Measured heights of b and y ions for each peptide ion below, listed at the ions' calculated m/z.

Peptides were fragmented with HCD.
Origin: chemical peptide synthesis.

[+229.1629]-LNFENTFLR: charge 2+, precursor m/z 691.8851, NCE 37
175.119 = 100 = y1
288.203 = 10 = y2
343.254 = 44 = b1
435.271 = 10 = y3
457.297 = 38 = b2
536.319 = 11 = y4
604.366 = 32 = b3
650.362 = 41 = y5
733.408 = 56 = b4
779.405 = 15 = y6
847.451 = 52 = b5
926.473 = 25 = y7
948.499 = 61 = b6
1040.516 = 66 = y8
1095.567 = 37 = b7
1208.651 = 28 = b8

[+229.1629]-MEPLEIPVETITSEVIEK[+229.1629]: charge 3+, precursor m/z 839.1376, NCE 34
376.276 = 29 = y1
490.253 = 8 = b2
505.318 = 38 = y2
587.306 = 1 = b3
618.402 = 46 = y3
700.390 = 4 = b4
717.471 = 27 = y4
829.433 = 40 = b5
846.513 = 11 = y5
933.545 = 15 = y6
942.517 = 100 = b6
1034.593 = 26 = y7
1138.638 = 6 = b8
1147.677 = 2 = y8
1248.725 = 2 = y9
1267.681 = 6 = b9
1368.728 = 3 = b10
1377.767 = 1 = y10
1481.812 = 2 = b11
1573.889 = 1 = y12

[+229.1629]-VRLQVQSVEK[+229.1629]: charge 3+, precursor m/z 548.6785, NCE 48
243.174 = 56 = b2++
253.163 = 10 = y2++
299.716 = 11 = b3++
329.239 = 50 = b1
363.745 = 49 = b4++
376.276 = 100 = y1
413.279 = 14 = b5++
477.308 = 56 = b6++
485.340 = 16 = b2
505.318 = 90 = y2
520.824 = 26 = b7++
570.359 = 6 = b8++
598.424 = 47 = b3
604.387 = 26 = y3
634.880 = 3 = b9++
691.419 = 37 = y4
726.482 = 16 = b4
819.477 = 11 = y5
825.551 = 10 = b5
918.546 = 3 = y6
953.609 = 6 = b6
1040.641 = 6 = b7
1315.790 = 3 = y9

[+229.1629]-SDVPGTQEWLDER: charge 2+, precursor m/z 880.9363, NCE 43
175.119 = 32 = y1
304.162 = 70 = y2
317.202 = 10 = b1
419.188 = 3 = y3
432.229 = 100 = b2
531.298 = 20 = b3
628.350 = 1 = b4
685.372 = 4 = b5
718.352 = 5 = y5
786.419 = 2 = b6
914.478 = 2 = b7
1043.521 = 2 = b8
1133.522 = 1 = y9
1230.575 = 3 = y10
1329.643 = 2 = y11

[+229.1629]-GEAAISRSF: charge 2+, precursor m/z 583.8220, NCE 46
166.086 = 11 = y1
253.118 = 8 = y2
287.192 = 6 = b1
409.219 = 3 = y3
416.234 = 25 = b2
457.766 = 4 = b7++
487.271 = 61 = b3
496.251 = 5 = y4
501.283 = 2 = b8++
558.308 = 100 = b4
609.336 = 2 = y5
671.393 = 20 = b5
680.373 = 4 = y6
751.410 = 12 = y7
758.425 = 8 = b6
880.452 = 2 = y8

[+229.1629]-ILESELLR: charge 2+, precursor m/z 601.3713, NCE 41
175.119 = 99 = y1
288.203 = 8 = y2
343.254 = 40 = b1
401.287 = 28 = y3
456.338 = 20 = b2
530.330 = 4 = y4
585.381 = 36 = b3
617.362 = 33 = y5
672.413 = 32 = b4
746.404 = 12 = y6
801.456 = 100 = b5
859.488 = 38 = y7
914.540 = 31 = b6

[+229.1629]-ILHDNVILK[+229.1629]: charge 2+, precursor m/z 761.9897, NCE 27
343.254 = 100 = b1
376.276 = 62 = y1
456.338 = 66 = b2
489.360 = 39 = y2
534.324 = 5 = y7++
590.866 = 18 = y8++
593.397 = 30 = b3
602.444 = 34 = y3
701.512 = 11 = y4
708.424 = 83 = b4
815.555 = 70 = y5
822.467 = 11 = b5
921.536 = 25 = b6
930.582 = 35 = y6
1034.620 = 22 = b7
1067.641 = 37 = y7
1147.704 = 17 = b8
1180.725 = 34 = y8

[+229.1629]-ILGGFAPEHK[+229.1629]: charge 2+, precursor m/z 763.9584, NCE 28
343.254 = 78 = b1
376.276 = 56 = y1
456.338 = 57 = b2
513.335 = 57 = y2
536.293 = 9 = y8++
570.381 = 24 = b4
592.835 = 16 = y9++
717.450 = 29 = b5
739.430 = 100 = y4
788.487 = 80 = b6
810.467 = 33 = y5
957.536 = 13 = y6
1014.557 = 50 = y7
1071.578 = 50 = y8
1151.641 = 24 = b9
1184.662 = 50 = y9

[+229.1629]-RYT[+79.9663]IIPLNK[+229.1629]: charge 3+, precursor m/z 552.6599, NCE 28
275.171 = 1 = b2++
350.731 = 19 = y4++
365.678 = 19 = b3++
376.276 = 4 = y1
407.273 = 2 = y5++
422.220 = 9 = b4++
478.762 = 91 = b5++
490.319 = 13 = y2
527.288 = 2 = b6++
583.830 = 2 = b7++
603.403 = 4 = y3
700.456 = 100 = y4
813.540 = 6 = y5
926.624 = 3 = y6
956.517 = 3 = b5